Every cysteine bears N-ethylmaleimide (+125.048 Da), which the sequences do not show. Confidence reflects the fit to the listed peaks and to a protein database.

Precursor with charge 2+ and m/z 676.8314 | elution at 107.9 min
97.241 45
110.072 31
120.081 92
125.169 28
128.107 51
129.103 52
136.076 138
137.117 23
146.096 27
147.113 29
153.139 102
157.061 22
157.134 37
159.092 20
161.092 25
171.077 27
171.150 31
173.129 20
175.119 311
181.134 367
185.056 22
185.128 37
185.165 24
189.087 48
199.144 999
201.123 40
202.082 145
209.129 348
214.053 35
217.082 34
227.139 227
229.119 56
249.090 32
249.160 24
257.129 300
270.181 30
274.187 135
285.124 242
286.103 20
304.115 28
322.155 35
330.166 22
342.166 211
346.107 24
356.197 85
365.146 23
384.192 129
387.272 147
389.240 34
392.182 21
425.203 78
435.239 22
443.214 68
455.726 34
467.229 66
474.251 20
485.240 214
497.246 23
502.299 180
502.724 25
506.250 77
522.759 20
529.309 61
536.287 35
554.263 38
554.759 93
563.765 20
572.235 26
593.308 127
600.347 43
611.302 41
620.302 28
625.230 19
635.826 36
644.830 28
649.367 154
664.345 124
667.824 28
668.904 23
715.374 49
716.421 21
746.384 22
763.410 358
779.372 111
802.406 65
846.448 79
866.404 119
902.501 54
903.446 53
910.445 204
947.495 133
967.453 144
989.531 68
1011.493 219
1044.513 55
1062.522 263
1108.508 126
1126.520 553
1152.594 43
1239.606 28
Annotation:
  175.119 y1
  274.187 y2
  387.272 y3
  502.299 y4
  649.367 y5
  763.410 y6
  910.445 y7
  455.726 y7^2
  1011.493 y8
  506.250 y8^2
  1126.520 y9
  563.765 y9^2
  1239.606 y10
  620.302 y10^2
  227.139 b2
  342.166 b3
  443.214 b4
  746.384 y6-NH3
  846.448 y7-CH4SO
  947.495 y8-CH4SO
  474.251 y8-CH4SO^2
  497.246 y8-H2O^2
  1062.522 y9-CH4SO
  1108.508 y9-H2O
  554.759 y9-H2O^2
  611.302 y10-H2O^2
  209.129 b2-H2O
  425.203 b4-H2O
  572.235 b5-H2O
  199.144 a2
  644.830 precursor-CH4SO^2
  667.824 precursor-H2O^2
  189.087 DT-CO internal
  201.123 LD-CO internal
  217.082 DT internal
  229.119 LD internal
  249.090 TM[Oxidation] internal
  330.166 LDT internal
  120.081 imm F
Call: [Acetyl]-ALDTM[Oxidation]NFDLVR (confidence 80%)

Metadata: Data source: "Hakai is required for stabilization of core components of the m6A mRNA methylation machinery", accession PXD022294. The sample was prepared from Drosophila melanogaster. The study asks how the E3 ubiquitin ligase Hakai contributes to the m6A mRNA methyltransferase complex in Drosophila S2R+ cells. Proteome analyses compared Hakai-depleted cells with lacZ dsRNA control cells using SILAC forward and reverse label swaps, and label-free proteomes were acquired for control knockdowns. The sample: strain: S2R+; material: cells; silac mix: Hakai knockdown (heavy) vs lacZ control knockdown (light), forward. Protein cleavage by trypsin. Recorded with HCD fragmentation (instrument: Q Exactive Plus).